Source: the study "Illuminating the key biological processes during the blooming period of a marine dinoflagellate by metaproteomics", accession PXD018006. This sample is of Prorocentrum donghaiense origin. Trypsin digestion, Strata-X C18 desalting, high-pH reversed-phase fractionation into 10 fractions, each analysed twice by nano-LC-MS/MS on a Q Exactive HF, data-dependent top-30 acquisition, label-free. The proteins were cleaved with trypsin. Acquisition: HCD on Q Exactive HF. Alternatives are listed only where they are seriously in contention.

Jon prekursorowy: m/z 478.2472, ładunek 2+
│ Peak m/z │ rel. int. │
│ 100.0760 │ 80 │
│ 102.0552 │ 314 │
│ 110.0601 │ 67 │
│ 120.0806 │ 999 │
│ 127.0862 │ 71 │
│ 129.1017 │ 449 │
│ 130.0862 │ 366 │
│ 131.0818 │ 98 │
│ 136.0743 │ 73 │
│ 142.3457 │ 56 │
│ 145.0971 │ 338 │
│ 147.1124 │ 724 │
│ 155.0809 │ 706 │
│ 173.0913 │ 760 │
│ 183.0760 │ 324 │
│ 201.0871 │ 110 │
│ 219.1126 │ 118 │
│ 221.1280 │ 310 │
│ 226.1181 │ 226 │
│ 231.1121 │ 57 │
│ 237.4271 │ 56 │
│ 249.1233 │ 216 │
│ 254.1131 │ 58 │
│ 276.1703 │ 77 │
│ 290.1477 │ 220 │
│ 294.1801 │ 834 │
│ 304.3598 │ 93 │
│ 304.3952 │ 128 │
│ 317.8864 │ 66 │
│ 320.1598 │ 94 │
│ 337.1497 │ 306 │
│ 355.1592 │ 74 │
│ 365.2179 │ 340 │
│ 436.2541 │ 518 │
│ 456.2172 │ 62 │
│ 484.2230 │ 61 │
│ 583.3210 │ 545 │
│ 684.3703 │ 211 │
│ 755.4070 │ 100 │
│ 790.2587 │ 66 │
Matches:
- EAATFAAFK - 0.99
Modified residues: none; Chemical formula: C45H66N10O13; Mass error: -1.3 ppm; Share of listed intensity explained: 75%; Bonds covered: 7 of 8; Protein: Uncharacterized protein (PCOR1329_LOCUS82466, A0ABN9Y4J9); Position in protein: 132-140; Order taken from the database: E1-A2
Fragment ions: 102.0552 (a1), 120.0806 (imm(F)), 129.1017 (y1-H2O), 130.0862 (y1-NH3), 147.1124 (y1), 173.0913 (a2), 183.0760 (b2-H2O), 201.0871 (b2), 219.1126 (int FA), 221.1280 (int TF-CO), 231.1121 (int TF-H2O), 249.1233 (int TF), 254.1131 (b3-H2O), 276.1703 (y2-H2O), 290.1477 (int FAA), 294.1801 (y2), 320.1598 (int ATF), 355.1592 (b4-H2O), 365.2179 (y3), 436.2541 (y4), 583.3210 (y5), 684.3703 (y6), 755.4070 (y7)